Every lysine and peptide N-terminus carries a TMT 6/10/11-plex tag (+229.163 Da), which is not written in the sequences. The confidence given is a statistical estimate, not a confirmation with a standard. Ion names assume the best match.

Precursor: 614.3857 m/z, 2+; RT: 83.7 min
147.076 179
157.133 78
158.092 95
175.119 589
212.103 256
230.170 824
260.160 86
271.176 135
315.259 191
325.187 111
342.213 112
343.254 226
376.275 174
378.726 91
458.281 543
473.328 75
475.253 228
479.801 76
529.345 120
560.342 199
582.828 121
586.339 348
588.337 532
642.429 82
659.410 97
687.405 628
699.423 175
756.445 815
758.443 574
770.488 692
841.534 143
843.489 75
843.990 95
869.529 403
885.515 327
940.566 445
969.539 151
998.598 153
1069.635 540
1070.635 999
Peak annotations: tag ion = 230.170, b5 = 756.445, y7 = 770.488, y1 = 175.119, b2 = 458.281, b7 = 940.566, b6 = 869.529, b3 = 586.339, y8 = 885.515, b1 = 343.254, a1 = 315.259, b4 = 699.423, a6 = 841.534, y2-NH3 = 271.176, y5 = 529.345, y3-NH3 = 342.213, y1-NH3 = 158.092, y6 = 642.429
Peptide: LDQLGIAIR (prob. 99%)
Modified residues: only the fixed ones; Chemical formula: C52[13C]4H99N14[15N]O15; Calculated mass: 1226.7550 Da; Bond coverage: 8 of 8; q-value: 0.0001; Protein's organism: Drosophila melanogaster; Residues whose order the peaks leave open: none

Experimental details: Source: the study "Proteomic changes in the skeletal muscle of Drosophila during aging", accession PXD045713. Species of origin: Drosophila melanogaster. Conditions of this sample: run type: fraction series; strain: w1118; material: thorax (skeletal muscle), male; mixed conditions: age 1 week and 8 weeks; fraction: 6. The proteins underwent trypsin digestion. Tandem mass spectra were obtained on Orbitrap Fusion by means of HCD fragmentation.